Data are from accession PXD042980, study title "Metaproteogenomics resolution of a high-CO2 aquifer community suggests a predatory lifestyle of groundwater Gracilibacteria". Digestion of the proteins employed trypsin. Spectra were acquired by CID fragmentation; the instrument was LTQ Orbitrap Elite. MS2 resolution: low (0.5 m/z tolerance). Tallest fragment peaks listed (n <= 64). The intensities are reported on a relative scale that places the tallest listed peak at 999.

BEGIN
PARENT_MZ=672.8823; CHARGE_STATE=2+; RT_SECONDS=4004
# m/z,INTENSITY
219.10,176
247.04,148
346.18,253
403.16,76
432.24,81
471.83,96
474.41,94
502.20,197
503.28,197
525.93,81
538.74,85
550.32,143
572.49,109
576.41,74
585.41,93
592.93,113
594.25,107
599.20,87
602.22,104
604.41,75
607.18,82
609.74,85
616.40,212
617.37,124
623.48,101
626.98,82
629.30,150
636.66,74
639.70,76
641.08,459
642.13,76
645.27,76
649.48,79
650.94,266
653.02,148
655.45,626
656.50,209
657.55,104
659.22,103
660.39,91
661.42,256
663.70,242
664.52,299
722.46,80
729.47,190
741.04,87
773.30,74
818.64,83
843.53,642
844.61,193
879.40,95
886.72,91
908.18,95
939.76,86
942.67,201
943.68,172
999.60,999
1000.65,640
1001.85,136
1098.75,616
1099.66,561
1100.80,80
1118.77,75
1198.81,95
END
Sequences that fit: {"M(ox)VVGVNILADAVK": 0.99}
Modified residues: oxidation on M1 | Theoretical neutral mass: 1343.7483 Da | Mass error: +1.3 ppm | Explained intensity: 43% | Bond coverage: 8 of 12 | Measured neutral mass: 1343.750 Da | Residues the ladder does not order: M1-V2, N6-I7, D10-V12
Interpreted peaks:
- 432.24: y4
- 503.28: y5
- 616.40: y6
- 843.53: y8
- 942.67: y9
- 471.83: y9^2
- 999.60: y10
- 1098.75: y11
- 247.04: b2
- 346.18: b3
- 403.16: b4
- 502.20: b5
- 1198.81: b12
- 219.10: a2
- 729.47: y7 or b7
- 844.61: y8 isotope
- 1000.65: y10 isotope